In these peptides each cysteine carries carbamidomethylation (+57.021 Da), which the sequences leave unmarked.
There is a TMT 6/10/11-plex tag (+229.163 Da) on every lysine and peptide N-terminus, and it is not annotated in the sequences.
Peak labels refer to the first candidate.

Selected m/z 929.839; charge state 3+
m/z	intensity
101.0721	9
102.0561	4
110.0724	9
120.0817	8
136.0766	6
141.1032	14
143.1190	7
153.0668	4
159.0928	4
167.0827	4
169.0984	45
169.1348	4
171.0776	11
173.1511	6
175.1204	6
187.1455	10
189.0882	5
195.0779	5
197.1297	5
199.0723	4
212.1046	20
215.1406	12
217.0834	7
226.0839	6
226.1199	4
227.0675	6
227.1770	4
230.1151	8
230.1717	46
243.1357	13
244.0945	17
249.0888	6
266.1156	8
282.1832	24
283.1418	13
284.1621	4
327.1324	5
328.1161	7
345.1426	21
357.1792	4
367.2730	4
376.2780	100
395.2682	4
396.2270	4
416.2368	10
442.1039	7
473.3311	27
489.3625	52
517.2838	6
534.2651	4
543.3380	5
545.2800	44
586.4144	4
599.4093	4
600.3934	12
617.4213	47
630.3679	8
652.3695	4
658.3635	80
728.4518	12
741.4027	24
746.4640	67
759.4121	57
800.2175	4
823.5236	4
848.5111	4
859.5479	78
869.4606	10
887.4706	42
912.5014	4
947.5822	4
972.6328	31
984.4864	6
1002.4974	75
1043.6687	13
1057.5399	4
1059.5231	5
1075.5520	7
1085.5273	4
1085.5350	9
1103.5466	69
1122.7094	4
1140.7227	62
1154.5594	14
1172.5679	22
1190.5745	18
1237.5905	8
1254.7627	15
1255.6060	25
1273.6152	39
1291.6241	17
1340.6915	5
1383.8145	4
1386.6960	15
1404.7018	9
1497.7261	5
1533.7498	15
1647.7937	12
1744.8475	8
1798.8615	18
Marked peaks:
- 376.2780: y1 +K
- 489.3625: y2 +L
- 617.4213: y3 +Q
- 746.4640: y4 +E
- 859.5479: y5 +L
- 972.6328: y6 +I
- 1043.6687: y7 +A
- 1140.7227: y8 +P
- 1254.7627: y9 +N
- 1383.8145: y10 +E
- 416.2368: b2 +GE
- 545.2800: b3 +E
- 658.3635: b4 +I
- 759.4121: b5 +T
- 887.4706: b6 +Q
- 1002.4974: b7 +D
- 1103.5466: b8 +T
- 1190.5745: b9 +S
- 1291.6241: b10 +T
- 1404.7018: b11 +L
- 1533.7498: b12 +E
- 1647.7937: b13 +N
- 1744.8475: b14 +P
- 599.4093: y3-H2O
- 600.3934: y3-NH3
- 728.4518: y4-H2O
- 1122.7094: y8-H2O
- 741.4027: b5-H2O
- 869.4606: b6-H2O
- 984.4864: b7-H2O
- 1085.5350: b8-H2O
- 1172.5679: b9-H2O
- 1273.6152: b10-H2O
- 1386.6960: b11-H2O
- 1798.8615: b15-NH3
- 517.2838: a3
- 630.3679: a4
- 1075.5520: a8
- 141.1032: int. PA-CO
- 169.0984: int. PA
- 171.0776: int. TS-H2O
- 187.1455: int. IT-CO
- 189.0882: int. TS
- 197.1297: int. IT-H2O
- 199.0723: int. DT-H2O
- 212.1046: int. NP
- 215.1406: int. IT
- 217.0834: int. DT
- 227.1770: int. IL
- 230.1151: int. TQ
- 243.1357: int. EI
- 244.0945: int. QD
- 282.1832: int. PAI
- 283.1418: int. NPA
- 327.1324: int. TQD-H2O
- 345.1426: int. TQD
- 357.1792: int. LEN
- 395.2682: int. PAIL
- 396.2270: int. NPAI
- 652.3695: int. PAILEQ
- 101.0721: immonium Q
- 102.0561: immonium E
- 230.1717: intact tag
Peptide: GEEITQDTSTLENPAILEQLK, probability 99%
Formula: C115[13C]8H205N27[15N]2O43 | Monoisotopic mass: 2786.4955 Da | Intensity explained: 86% | Bond coverage: 19 of 20 | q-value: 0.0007 | Species: Cupriavidus necator | Measured neutral mass: 2786.495 Da | Order not shown by the fragments: G1-E2

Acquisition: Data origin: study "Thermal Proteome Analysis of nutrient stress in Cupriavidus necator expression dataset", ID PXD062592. Sample source (organism): Cupriavidus necator H16. Proteolytic enzyme: trypsin. Instrument: Q Exactive. Charge deconvolution was applied to those fragments whose charge was readable.